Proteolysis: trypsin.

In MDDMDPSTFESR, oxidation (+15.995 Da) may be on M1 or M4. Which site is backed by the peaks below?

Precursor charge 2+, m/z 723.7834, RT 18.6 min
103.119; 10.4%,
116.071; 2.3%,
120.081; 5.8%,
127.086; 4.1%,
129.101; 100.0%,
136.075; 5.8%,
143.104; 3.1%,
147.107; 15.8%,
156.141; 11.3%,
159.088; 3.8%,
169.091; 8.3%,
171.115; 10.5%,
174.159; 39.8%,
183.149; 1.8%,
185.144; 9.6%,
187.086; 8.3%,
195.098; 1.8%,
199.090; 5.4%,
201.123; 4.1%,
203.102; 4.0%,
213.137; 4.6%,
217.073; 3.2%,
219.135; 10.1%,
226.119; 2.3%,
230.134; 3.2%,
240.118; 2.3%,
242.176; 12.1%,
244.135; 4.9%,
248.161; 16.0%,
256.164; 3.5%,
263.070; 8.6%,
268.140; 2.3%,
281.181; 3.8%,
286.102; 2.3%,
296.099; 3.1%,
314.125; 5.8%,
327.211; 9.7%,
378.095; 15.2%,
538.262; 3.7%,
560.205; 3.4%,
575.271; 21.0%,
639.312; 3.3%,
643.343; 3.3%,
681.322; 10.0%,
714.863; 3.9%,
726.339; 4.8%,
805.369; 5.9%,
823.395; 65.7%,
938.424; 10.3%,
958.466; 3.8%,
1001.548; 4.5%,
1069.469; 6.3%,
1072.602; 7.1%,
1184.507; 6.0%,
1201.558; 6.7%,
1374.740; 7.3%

M1, not M4, is consistent with b2 at 263.070, b3 at 378.095 and y9 at 1069.469. The modification is assigned to M1: M[+15.9949]DDMDPSTFESR.

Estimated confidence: 90%
Peak assignments: 120.081 is immonium F | 263.070 is b2 | 378.095 is b3 | 538.262 is y4 | 639.312 is y5 | 726.339 is y6 | 805.369 is y7-H2O | 823.395 is y7 | 938.424 is y8 | 1069.469 is y9 | 1184.507 is y10